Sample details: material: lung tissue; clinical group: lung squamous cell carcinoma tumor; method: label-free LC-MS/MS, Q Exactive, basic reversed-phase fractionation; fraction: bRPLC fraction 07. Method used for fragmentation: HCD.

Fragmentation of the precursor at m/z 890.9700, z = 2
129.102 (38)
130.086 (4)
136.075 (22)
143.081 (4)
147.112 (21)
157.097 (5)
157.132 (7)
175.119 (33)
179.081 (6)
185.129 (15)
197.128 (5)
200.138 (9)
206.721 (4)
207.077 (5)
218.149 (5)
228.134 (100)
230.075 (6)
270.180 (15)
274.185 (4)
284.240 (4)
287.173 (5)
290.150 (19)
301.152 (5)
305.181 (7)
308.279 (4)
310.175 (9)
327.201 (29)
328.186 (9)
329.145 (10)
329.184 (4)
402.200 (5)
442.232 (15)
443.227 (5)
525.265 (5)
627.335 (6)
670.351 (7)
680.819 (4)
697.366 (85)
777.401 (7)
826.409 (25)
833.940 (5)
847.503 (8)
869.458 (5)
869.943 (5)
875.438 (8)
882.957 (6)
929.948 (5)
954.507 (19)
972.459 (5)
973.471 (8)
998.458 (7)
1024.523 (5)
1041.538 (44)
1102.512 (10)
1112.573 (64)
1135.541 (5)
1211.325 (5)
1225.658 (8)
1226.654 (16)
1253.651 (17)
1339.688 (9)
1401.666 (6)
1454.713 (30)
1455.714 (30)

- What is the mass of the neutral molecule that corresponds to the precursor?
  1779.925 Da, which is the difference m/z − 1.00728 multiplied by 2.

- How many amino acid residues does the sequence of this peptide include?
  The peptide is 15 residues long.

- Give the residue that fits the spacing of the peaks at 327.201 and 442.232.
  Between the peaks lies a gap of 115.031, matching aspartate (D), for which the residue mass is 115.027.

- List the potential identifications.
  - [Carbamyl]-ALVDNLASKEPYYVR (confidence 90%)

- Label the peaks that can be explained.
  136.075: imm. Y
157.132: internal LA-CO
175.119: y1
185.129: internal LA
200.138: a2
228.134: b2
230.075: internal DN
274.185: y2
287.173: internal ASK
327.201: b3
328.186: internal LVD
329.145: internal VDN
442.232: b4
670.351: y11++
697.366: y5
777.401: y13++
826.409: y6
833.940: y14++
954.507: y7
1024.523: y8-NH3
1041.538: y8
1112.573: y9
1225.658: y10
1339.688: y11
1454.713: y12
1455.714: y12 isotope

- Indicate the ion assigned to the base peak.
  m/z 228.134, ion b2, the first 2 residues (AL), charge 1+.

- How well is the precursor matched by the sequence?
  Using the theoretical m/z of 890.9651, one obtains an error of +5.6 ppm.

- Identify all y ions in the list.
  y1, y2, y5, y6, y7, y8, y9, y10, y11, y12, y13 and y14.